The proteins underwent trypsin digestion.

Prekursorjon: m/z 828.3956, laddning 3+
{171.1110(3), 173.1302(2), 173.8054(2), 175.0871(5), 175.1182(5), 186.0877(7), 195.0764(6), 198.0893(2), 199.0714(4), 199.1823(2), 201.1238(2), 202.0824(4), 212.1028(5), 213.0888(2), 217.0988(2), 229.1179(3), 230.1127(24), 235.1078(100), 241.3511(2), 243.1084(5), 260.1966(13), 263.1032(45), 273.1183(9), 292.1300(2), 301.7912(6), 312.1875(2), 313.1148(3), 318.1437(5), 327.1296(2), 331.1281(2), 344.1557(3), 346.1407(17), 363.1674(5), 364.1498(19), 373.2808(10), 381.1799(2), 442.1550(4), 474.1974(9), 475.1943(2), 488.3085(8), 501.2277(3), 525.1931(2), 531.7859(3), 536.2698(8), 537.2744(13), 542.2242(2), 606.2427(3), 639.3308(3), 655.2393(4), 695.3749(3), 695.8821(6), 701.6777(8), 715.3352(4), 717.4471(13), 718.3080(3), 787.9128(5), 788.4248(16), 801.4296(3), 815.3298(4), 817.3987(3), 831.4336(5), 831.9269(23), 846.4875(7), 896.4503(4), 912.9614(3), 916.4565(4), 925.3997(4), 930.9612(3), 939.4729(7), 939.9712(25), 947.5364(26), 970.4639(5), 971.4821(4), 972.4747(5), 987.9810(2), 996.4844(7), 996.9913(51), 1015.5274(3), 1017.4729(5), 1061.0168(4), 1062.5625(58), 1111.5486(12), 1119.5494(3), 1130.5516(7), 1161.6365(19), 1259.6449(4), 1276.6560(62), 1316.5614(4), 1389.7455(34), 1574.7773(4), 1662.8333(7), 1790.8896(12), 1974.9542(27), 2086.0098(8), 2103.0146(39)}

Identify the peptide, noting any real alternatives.
DFTQNSESGQLDVDTETKDLLK - confident

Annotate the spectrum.
260.20 y_2 | 373.28 y_3 | 488.31 y_4 | 717.45 y_6 | 846.49 y_7 | 947.54 y_8 | 1062.56 y_9 | 531.79 y_9++ | 1161.64 y_10 | 1276.66 y_11 | 1389.75 y_12 | 695.37 y_12++ | 787.91 y_14++ | 831.43 y_15++ | 1790.89 y_16 | 939.47 y_17++ | 996.48 y_18++ | 263.10 b_2 | 364.15 b_3 | 606.24 b_5 | 1259.64 y_11-NH3 | 930.96 y_17-NH3++ | 1974.95 y_18-NH3 | 987.98 y_18-NH3++ | 2103.01 y_19-NH3 | 346.14 b_3-H2O | 474.20 b_4-H2O | 235.11 a_2 | 186.09 int GQ | 201.12 int LD-CO | 202.08 int NS | 212.10 int TQ-H2O | 229.12 int LD | 230.11 int TQ | 243.11 int QN | 273.12 int SGQ | 344.16 int TQN

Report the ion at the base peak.
At m/z 235.1078: a_2, corresponding to the first 2 residues (DF), charge 1+, minus CO.

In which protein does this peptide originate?
40S ribosomal protein S17 (SMACR_07374, A0A8S8ZJZ2), residues 92 to 113.